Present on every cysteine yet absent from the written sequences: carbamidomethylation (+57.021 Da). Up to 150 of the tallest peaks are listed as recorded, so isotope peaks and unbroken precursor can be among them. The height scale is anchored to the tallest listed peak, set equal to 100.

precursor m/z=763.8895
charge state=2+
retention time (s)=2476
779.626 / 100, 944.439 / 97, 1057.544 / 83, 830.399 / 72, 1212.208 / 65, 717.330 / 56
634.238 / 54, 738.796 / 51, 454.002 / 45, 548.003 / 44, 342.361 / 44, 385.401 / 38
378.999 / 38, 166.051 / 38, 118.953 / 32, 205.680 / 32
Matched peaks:
- 717.330: y6
- 830.399: y7
- 944.439: y8
- 1057.544: y9
Potential peptides: {"QNNILNLGNENQR": "90%"}
PTMs: none; Backbone bonds with an ion: 4 of 12; Source protein: Uncharacterized protein (GSPATT00017000001, A0DHU6); Protein positions: 67-79; Taxon: Paramecium tetraurelia; Neutral mass: 1525.764 Da

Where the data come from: The sample was prepared from Paramecium tetraurelia. The enzyme used for digestion was trypsin. These spectra were measured on timsTOF Pro 2.